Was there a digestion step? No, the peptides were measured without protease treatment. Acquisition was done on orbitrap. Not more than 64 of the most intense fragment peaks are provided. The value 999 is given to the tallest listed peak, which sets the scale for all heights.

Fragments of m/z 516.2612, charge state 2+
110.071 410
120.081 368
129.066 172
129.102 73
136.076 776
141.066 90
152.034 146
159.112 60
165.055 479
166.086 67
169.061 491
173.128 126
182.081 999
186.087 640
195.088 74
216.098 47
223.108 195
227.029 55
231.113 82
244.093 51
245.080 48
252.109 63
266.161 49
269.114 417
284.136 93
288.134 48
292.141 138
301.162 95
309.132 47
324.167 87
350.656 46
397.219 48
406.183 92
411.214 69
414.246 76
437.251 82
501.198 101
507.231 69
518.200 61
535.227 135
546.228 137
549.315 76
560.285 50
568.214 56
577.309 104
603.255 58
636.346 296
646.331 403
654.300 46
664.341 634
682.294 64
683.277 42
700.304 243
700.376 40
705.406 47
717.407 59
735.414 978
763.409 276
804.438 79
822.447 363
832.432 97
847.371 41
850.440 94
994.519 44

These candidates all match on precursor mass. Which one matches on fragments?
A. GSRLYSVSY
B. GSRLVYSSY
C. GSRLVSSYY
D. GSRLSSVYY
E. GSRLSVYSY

A, GSRLYSVSY. Matching b and y ions: 8 for A, 6 for B, 4 for C, 4 for D and 6 for E.

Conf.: firm, 99%
Interpreted peaks:
182.08	y1
269.11	y2
301.16	b3
414.25	b4
577.31	b5
664.34	b6
763.41	b7
850.44	b8
284.14	b3-NH3
397.22	b4-NH3
560.29	b5-NH3
646.33	b6-H2O
832.43	b8-H2O
549.32	a5
636.35	a6
735.41	a7
822.45	a8
136.08	immonium Y
Probable co-eluting peptide: GQFPGHNEF (2+), giving y1 166.09, b2 186.09, y4 546.23, y5 603.26, y6 700.30, y7 847.37